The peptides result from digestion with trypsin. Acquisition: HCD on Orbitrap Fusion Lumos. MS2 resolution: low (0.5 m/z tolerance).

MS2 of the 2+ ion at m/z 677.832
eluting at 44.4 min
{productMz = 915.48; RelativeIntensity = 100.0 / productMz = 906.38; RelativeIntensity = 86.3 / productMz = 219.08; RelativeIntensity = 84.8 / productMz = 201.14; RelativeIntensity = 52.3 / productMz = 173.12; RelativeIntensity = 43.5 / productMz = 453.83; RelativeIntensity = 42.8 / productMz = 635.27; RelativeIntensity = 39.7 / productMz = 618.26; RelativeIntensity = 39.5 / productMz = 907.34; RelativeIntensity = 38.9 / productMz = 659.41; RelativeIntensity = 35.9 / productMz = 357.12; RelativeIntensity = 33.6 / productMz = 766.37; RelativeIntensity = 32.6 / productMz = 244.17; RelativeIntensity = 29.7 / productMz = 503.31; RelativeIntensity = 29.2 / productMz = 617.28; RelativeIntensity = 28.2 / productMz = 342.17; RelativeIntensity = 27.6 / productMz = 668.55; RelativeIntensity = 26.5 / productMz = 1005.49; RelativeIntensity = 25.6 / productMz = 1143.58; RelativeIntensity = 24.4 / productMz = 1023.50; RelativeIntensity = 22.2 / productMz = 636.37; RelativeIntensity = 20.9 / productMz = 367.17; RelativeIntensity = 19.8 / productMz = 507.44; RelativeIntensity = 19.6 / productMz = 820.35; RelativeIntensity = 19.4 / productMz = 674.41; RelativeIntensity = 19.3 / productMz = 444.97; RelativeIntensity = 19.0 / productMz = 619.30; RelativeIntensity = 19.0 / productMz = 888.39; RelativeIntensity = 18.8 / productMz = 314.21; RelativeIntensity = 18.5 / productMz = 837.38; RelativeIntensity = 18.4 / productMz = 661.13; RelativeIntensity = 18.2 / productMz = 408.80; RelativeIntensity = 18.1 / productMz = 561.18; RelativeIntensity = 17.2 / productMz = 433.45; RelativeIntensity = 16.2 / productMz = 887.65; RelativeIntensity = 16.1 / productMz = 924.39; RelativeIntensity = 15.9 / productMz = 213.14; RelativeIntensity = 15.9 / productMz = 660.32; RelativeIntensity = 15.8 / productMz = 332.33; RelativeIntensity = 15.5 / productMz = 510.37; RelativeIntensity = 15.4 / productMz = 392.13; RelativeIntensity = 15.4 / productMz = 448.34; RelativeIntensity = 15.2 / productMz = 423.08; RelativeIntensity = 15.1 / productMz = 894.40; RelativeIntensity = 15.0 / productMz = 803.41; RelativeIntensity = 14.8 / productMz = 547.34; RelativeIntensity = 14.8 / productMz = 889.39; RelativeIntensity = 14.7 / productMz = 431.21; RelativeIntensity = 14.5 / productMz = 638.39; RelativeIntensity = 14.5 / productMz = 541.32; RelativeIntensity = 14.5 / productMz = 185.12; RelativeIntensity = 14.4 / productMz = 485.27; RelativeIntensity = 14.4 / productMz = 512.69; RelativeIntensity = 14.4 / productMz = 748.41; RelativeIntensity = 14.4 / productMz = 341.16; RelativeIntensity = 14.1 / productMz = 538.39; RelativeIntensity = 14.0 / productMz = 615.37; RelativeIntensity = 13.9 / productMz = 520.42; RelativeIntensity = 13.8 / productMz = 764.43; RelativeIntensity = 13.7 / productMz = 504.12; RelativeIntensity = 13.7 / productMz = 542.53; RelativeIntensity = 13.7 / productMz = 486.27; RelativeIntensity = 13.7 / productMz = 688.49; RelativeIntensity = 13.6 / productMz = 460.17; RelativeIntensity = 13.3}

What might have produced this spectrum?
QDIYDMASVLSI (99%)

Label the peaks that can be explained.
201.14: y2-H2O, 219.08: y2, 244.17: b2, 314.21: y3-H2O, 332.33: y3, 357.12: b3, 431.21: y4, 503.31: b4-NH3, 617.28: b5-H2O, 618.26: b5-NH3, 619.30: b5-NH3 iso1, 635.27: b5, 636.37: b5 iso1, 748.41: b6-H2O, 766.37: b6, 820.35: b7-NH3, 837.38: b7, 906.38: b8-H2O, 907.34: b8-H2O iso1, 924.39: b8, 1005.49: b9-H2O, 1023.50: b9